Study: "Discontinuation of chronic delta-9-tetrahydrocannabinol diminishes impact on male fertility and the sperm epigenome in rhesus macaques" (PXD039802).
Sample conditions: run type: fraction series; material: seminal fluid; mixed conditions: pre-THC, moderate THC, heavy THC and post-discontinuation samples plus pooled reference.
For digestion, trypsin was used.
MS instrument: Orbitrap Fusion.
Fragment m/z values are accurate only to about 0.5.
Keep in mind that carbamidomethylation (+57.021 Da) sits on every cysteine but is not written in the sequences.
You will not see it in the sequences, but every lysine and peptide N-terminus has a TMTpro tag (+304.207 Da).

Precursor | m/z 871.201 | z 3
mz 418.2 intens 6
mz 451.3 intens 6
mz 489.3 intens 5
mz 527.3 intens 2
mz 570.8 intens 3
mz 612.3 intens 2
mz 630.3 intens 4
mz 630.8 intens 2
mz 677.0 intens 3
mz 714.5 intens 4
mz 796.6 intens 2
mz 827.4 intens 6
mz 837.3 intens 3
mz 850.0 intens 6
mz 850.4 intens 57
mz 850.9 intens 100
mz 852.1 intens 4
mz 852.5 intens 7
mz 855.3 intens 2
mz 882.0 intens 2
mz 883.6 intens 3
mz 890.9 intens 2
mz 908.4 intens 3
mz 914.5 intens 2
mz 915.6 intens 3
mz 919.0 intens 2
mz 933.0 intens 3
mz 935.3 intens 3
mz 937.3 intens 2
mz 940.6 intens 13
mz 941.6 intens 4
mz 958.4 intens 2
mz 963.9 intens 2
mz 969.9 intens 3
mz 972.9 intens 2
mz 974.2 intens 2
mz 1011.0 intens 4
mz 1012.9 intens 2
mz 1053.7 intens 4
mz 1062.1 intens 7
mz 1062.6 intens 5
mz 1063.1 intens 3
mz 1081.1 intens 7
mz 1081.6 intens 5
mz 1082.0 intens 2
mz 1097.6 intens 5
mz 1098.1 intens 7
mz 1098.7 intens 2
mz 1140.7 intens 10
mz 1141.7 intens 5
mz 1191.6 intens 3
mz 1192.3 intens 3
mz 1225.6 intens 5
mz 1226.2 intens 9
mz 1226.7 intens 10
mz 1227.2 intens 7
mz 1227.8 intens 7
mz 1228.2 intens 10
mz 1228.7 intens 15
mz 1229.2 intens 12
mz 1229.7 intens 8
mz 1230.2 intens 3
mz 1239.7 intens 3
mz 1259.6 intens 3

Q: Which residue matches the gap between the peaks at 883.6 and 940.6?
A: The two peaks differ by 57.0; this matches glycine (G), residue mass 57.0.

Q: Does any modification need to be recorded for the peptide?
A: No, nothing to report.

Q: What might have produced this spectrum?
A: IAPQLSSEELVSLGKK (prob. 99%)

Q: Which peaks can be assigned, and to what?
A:
b1	418.2
y1	451.3
b2	489.3
b9++	630.3
b4	714.5
y2	883.6
b6	914.5
y3	940.6
y3 13C	941.6
y4	1053.7
y14++	1062.1
b15++	1081.1
y15++	1097.6
y5	1140.7
y5 13C	1141.7
b9	1259.6

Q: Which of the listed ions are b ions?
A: b1, b2, b4, b6, b9 and b15.

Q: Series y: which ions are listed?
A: y1, y2, y3, y4, y5, y14 and y15.